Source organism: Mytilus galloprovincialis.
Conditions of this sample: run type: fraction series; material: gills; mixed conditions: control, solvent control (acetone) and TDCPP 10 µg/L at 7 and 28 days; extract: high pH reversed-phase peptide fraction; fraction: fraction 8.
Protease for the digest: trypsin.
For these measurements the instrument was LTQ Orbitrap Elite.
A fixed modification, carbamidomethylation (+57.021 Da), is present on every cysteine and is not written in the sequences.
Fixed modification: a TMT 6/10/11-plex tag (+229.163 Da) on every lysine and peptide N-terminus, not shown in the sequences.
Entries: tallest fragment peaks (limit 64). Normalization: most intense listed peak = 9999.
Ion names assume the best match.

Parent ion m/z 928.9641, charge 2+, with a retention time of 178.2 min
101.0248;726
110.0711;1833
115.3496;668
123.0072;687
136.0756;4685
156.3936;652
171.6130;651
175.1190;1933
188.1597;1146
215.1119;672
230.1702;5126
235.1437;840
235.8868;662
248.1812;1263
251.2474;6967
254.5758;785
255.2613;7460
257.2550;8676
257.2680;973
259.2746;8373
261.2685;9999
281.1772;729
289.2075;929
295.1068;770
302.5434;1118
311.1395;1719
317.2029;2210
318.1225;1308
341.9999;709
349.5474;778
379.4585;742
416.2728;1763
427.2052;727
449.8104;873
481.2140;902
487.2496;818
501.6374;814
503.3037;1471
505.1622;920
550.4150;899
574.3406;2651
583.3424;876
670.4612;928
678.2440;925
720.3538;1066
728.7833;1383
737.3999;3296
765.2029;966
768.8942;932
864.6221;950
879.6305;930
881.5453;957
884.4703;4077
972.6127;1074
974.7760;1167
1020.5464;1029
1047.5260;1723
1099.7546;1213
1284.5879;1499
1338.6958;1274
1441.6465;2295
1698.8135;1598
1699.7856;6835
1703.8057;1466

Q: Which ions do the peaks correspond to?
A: 136.08 imm Y | 175.12 y1+ | 230.17 cleaved tag | 289.21 a1+ | 317.20 b1+ | 318.12 y2-NH3+ | 416.27 b2+ | 503.30 b3+ | 574.34 b4+ | 737.40 b5+ | 884.47 b6+ | 1047.53 b7+ | 1441.65 y11+

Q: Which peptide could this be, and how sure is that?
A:
1) SVSAYFYYLAQCR (99%)